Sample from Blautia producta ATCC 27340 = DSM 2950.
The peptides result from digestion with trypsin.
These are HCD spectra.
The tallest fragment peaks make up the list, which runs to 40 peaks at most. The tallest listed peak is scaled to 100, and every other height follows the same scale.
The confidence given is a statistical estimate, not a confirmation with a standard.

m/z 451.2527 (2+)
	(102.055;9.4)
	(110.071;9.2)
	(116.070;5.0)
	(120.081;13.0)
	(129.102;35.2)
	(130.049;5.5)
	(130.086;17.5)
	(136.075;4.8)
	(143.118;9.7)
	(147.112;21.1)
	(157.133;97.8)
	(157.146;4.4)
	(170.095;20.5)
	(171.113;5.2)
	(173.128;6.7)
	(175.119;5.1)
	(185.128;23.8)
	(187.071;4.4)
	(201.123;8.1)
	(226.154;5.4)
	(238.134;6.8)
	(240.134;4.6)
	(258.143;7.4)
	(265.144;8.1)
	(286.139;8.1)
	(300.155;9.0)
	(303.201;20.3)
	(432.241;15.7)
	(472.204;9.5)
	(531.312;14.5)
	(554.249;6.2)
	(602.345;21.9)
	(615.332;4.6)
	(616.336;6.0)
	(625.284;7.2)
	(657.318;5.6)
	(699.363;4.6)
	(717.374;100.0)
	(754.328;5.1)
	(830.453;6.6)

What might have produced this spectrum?
ALN(+0.98)AVEGVK, probability 99%

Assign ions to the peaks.
102.055 E immonium, 129.102 y1-H2O, 130.086 y1-NH3, 143.118 internal-AV-CO, 147.112 y1, 157.133 a2, 171.113 internal-AV, 185.128 b2, 187.071 internal-N(+0.98)A, 286.139 internal-N(+0.98)AV, 300.155 b3, 303.201 y3, 432.241 y4, 531.312 y5, 602.345 y6, 699.363 y7-H2O, 717.374 y7, 830.453 y8

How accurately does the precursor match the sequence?
m/z calculated: 451.2531. Resulting error: -0.9 ppm.

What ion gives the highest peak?
The ion y7 gives the peak at m/z 717.374; it corresponds to the last 7 residues (NAVEGVK), charge 1+.

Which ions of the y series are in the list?
y1, y3, y4, y5, y6, y7 and y8.

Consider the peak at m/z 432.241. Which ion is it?
You are looking at y4 at m/z 432.241, which corresponds to the last 4 residues (EGVK), charge 1+.